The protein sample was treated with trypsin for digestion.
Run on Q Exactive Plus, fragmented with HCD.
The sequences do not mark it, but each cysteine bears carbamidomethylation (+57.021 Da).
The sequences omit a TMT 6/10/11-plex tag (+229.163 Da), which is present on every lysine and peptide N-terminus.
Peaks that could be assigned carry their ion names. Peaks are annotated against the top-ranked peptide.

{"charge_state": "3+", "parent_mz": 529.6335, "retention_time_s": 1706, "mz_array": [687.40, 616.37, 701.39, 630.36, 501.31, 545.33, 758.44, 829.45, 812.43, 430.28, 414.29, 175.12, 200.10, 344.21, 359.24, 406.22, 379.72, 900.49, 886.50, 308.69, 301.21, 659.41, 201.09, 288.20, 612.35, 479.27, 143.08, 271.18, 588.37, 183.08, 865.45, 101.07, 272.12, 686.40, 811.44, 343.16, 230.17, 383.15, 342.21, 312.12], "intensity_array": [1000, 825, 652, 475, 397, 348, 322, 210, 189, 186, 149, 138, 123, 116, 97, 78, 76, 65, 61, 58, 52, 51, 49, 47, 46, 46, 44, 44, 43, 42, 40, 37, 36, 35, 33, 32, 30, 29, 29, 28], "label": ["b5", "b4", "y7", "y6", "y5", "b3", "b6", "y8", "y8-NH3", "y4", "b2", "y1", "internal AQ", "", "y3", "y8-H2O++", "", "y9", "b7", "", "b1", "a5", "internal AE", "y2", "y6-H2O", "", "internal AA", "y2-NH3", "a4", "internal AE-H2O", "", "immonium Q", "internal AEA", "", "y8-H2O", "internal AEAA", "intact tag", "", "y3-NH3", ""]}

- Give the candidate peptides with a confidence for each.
  ALMAAAQAEAAAIR
Probability correct: 99%

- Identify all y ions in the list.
  y1, y2, y3, y4, y5, y6, y7, y8 and y9.

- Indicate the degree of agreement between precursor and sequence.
  From the calculated m/z, 529.6344, an error of -1.7 ppm follows.